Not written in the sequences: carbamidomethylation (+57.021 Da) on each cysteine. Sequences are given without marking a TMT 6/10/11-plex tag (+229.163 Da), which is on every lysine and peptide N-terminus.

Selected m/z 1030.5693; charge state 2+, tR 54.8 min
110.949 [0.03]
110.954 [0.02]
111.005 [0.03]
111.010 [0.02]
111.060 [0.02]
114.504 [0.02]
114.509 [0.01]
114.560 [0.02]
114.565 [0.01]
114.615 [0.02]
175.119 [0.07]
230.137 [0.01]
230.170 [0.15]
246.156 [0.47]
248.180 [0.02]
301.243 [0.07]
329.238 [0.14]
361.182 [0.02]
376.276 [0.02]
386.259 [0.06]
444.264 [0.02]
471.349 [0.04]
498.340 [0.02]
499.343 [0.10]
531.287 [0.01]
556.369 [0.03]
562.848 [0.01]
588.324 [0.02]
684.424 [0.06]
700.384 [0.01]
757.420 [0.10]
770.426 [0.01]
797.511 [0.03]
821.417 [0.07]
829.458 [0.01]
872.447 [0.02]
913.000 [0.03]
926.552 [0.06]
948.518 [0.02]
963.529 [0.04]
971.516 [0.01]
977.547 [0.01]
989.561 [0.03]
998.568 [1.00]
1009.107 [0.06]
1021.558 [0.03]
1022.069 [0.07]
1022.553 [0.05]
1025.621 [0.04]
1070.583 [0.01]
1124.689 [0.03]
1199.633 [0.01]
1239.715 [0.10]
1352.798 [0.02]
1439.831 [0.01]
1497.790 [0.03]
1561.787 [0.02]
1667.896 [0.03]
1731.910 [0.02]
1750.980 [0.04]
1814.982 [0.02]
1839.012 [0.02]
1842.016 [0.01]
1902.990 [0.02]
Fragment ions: y1 at 175.119 | cleaved tag at 230.170 | y2 at 246.156 | a1 at 301.243 | b1 at 329.238 | y3 at 361.182 | b2 at 386.259 | a3 at 471.349 | b3 at 499.343 | b4 at 556.369 | b5 at 684.424 | y7-64 at 757.420 | b6 at 797.511 | y7 at 821.417 | y8-64 at 872.447 | b7 at 926.552 | y9-64 at 971.516 | precursor-64^2 at 998.568 | precursor-18^2 at 1021.558 | b8 at 1025.621 | y10-64 at 1070.583 | b9 at 1124.689 | y11-64 at 1199.633 | b10 at 1239.715 | b11 at 1352.798 | b12 at 1439.831 | y14-64 at 1497.790 | y14 at 1561.787 | y16-64 at 1667.896 | y16 at 1731.910 | b15-64 at 1750.980 | b15 at 1814.982
Hits:
- VGIGQLEVVDLSM[Oxidation]LDAR (0.99)
Modifications: oxidation on M13
Molecular formula: C86[13C]4H155N22[15N]O29S
Monoisotopic mass: 2059.1186 Da
Error: +2.6 ppm
Matched intensity: 80%
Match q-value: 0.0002
Order not fixed by the main ion series: M13-L14

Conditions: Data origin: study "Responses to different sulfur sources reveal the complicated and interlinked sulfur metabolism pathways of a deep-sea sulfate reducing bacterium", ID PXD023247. organism=Oceanidesulfovibrio marinus. Sample conditions: run type: fraction series; strain: CS1; material: cells. Proteins were digested with trypsin. The instrument was Q Exactive Plus, and the fragmentation method was HCD.